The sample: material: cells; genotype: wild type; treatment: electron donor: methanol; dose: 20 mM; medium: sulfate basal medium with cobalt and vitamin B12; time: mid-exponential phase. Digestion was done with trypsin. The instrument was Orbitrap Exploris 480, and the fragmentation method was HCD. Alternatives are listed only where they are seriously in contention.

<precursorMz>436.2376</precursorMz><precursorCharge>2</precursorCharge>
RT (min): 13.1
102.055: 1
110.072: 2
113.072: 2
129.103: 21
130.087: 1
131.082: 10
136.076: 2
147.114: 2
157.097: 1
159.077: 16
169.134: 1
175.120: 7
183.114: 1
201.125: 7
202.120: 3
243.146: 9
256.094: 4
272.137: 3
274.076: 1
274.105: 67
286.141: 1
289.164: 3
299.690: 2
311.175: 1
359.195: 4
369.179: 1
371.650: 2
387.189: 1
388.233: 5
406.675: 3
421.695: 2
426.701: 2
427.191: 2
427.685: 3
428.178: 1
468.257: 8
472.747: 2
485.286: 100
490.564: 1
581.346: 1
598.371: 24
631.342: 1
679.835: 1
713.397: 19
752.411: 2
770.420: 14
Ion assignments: a2 = 131.082, b2 = 159.077, y1 = 175.120, y4^2 = 243.146, b3-18 = 256.094, y2-17 = 272.137, b3 = 274.105, int GDL = 286.141, y2 = 289.164, y5^2 = 299.690, int PVN = 311.175, a4 = 359.195, b4-18 = 369.179, b4 = 387.189, y3 = 388.233, y4-17 = 468.257, y4 = 485.286, y5-17 = 581.346, y5 = 598.371, y6 = 713.397, y7-18 = 752.411, y7 = 770.420
Ranked matches:
- TGDLPVNR 0.99
PTMs: none; Formula: C36H62N12O13; Matched intensity: 82%; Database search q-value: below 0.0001; Source protein: Chemotaxis protein CheA (C3Y92_08815, A0A4P6HMV1)